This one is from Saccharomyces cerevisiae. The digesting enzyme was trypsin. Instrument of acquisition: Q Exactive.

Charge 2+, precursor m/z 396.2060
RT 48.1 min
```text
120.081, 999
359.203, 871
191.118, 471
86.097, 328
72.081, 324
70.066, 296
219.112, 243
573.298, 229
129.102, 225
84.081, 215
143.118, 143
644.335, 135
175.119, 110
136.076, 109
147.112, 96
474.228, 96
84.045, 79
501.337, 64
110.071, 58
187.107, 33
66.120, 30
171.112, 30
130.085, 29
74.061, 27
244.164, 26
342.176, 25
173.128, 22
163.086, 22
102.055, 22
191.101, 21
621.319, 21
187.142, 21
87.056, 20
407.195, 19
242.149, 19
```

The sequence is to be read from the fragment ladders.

The precursor's neutral mass is 790.397 Da, given m/z 396.2060 and charge 2+.

y ladder, starting at 19.018 for water plus a proton, read from the C-terminus:
y1 175.119: +156.101 = R
y3 359.203: +184.084 = a gap that could be P + S
y4 474.228: +115.025 = D
y5 573.298: +99.070 = V
y6 644.335: +71.037 = A
From the final y ion to the full peptide (MH+): 147.07 = F

What the steps support is FAVD<184.084>R; they leave the rest open.

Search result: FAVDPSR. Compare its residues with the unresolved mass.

PS accounts for the 184.084 gap (calc. 184.085).
The peptide's calculated mass is 790.397 Da.

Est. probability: 99%
Peaks accounted for: 70.066 -> immonium P, 72.081 -> immonium V, 120.081 -> immonium F, 143.118 -> internal-AV-28, 171.112 -> internal-AV, 175.119 -> y1, 191.118 -> a2, 219.112 -> b2, 342.176 -> y3-17, 359.203 -> y3, 474.228 -> y4, 573.298 -> y5, 644.335 -> y6